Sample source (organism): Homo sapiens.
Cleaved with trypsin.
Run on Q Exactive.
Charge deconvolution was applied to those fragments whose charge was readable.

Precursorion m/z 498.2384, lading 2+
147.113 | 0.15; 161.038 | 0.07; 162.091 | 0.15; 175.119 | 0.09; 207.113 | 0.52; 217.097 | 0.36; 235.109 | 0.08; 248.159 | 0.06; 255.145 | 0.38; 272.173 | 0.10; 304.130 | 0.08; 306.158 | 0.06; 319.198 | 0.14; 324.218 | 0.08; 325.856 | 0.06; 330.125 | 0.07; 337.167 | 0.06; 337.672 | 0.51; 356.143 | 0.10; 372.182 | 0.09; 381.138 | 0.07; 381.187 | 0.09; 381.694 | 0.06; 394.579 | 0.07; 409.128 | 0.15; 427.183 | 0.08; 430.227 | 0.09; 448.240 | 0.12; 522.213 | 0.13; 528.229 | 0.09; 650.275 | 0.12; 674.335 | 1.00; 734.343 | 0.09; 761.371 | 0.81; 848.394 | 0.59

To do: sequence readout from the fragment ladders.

The uncharged mass of the precursor at m/z 498.2384 (2+) is 994.462 Da.

y ions: C-terminus first, starting mass water plus a proton (19.018):
y1 147.113: +128.095 = K
y2 248.159: +101.046 = T
y3 319.198: +71.039 = A
y4 448.240: +129.042 = E
y6 674.335: +226.095 = possibly E + P (order not shown)
y7 761.371: +87.036 = S
y8 848.394: +87.023 = S
Between the last y ion and the whole peptide (MH+): 147.08 = F

These steps get as far as FSS<226.095>EATK, leaving the gaps open.

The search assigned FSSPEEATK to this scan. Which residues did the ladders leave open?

226.095 Da is PE, whose residues add up to 226.095.
The peptide's calculated mass is 994.461 Da.

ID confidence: confident
Peak assignments: [(147.113, "y1"), (207.113, "a2"), (217.097, "b2-H2O"), (235.109, "b2"), (248.159, "y2"), (304.130, "b3-H2O"), (319.198, "y3"), (337.672, "y6²⁺"), (356.143, "int PEE"), (372.182, "y7-H2O²⁺"), (381.187, "y7²⁺"), (427.183, "int PEEA"), (430.227, "y4-H2O"), (448.240, "y4"), (528.229, "int PEEAT"), (674.335, "y6"), (761.371, "y7"), (848.394, "y8")]